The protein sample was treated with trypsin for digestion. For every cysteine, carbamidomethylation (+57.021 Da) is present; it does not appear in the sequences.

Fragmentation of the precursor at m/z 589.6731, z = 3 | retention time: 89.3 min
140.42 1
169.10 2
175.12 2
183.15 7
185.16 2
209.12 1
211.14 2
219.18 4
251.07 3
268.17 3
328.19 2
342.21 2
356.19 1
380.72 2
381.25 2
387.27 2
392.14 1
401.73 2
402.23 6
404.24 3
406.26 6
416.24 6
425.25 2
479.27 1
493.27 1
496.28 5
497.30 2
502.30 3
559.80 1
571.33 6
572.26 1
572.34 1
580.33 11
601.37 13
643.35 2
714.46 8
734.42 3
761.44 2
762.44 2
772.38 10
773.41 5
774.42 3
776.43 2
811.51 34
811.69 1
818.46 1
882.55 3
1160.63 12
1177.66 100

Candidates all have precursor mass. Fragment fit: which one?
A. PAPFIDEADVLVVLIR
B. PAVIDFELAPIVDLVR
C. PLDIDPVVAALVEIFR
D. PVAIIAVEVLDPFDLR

B, sequence PAVIDFELAPIVDLVR.

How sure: firm
Identified fragments: b2 = 169.10 | y1 = 175.12 | b3 = 268.17 | b4 = 381.25 | y3 = 387.27 | y7++ = 406.26 | b5 = 496.28 | y4 = 502.30 | y5 = 601.37 | b6 = 643.35 | y6 = 714.46 | b7 = 772.38 | y7 = 811.51 | y8 = 882.55